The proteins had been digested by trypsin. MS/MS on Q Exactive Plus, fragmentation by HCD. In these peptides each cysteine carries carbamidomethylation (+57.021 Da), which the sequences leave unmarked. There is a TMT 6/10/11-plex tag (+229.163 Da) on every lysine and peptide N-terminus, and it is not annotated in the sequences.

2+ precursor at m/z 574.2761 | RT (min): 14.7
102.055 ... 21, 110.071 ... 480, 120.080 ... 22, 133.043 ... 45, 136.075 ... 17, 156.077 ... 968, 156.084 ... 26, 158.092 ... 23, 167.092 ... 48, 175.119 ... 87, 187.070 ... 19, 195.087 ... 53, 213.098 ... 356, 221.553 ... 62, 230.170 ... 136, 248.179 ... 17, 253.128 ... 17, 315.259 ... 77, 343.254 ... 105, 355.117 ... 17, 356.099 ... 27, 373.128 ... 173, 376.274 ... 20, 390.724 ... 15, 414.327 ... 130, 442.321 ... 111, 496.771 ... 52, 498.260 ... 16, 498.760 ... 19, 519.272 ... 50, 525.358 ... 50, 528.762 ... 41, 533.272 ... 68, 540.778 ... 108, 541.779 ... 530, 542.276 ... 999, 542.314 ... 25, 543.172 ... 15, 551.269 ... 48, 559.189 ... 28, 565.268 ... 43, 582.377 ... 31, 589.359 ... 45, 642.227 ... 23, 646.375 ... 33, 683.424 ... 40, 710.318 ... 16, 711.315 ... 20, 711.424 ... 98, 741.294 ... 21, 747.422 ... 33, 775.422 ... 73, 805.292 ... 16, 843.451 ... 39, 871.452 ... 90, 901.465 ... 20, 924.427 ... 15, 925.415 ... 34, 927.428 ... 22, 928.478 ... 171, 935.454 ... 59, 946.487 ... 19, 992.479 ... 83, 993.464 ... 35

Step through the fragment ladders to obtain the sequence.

The 2+ precursor ion, m/z 574.2761, has neutral mass 1146.538 Da.

y series, C-terminal end first, starting from the mass of water plus a proton (19.018):
y1 156.077: +137.059 = H
y2 213.098: +57.021 = G
y3 373.128: +160.030 = C(+57.02)
y ion 559.189: +186.061 = a gap that fits W, or A + D, or E + G (order open)
y ion 805.292: +246.103 = a gap that fits M(+15.99) + V (order open)
What is left from the last y ion to MH+: 342.25 = L/I with the terminal +229.16

From the N-terminus, the b series, with one proton (1.007) as its origin:
b1 343.254: +342.247 = L/I with the terminal +229.16
b2 442.321: +99.067 = V
b3 589.359: +147.038 = M(+15.99)
b4 646.375: +57.016 = G
b5 775.422: +129.047 = E
b6 935.454: +160.032 = C(+57.02)
b7 992.479: +57.025 = G
Last b -> MH+ - H2O (whole peptide): 137.06 = H

The matching peptide is IVM(+15.99)GECGH; 1146.536 Da is its calculated mass. The masses do not tell L from I, so that choice is not read from the ladders.

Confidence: almost certain, 99%
Peaks accounted for:
ion	m/z
p-CH4SO^2	542.276
y1	156.077
immonium H	110.071
y2	213.098
y3	373.128
b7-CH4SO	928.478
intact tag	230.170
a2	414.327
b2	442.321
b1	343.254
b5-CH4SO	711.424
b6-CH4SO	871.452
b7	992.479
a1	315.259
b5	775.422
b6	935.454
y2-H2O	195.087
b3-CH4SO	525.358
immonium C(cam)	133.043
b3	589.359
p-H2O^2	565.268
b4	646.375
a5	747.422
b4-CH4SO	582.377
y5	559.189
y6-CH4SO	642.227
y7-CH4SO	741.294
immonium E	102.055
int GE	187.070
y3-H2O	355.117
y7	805.292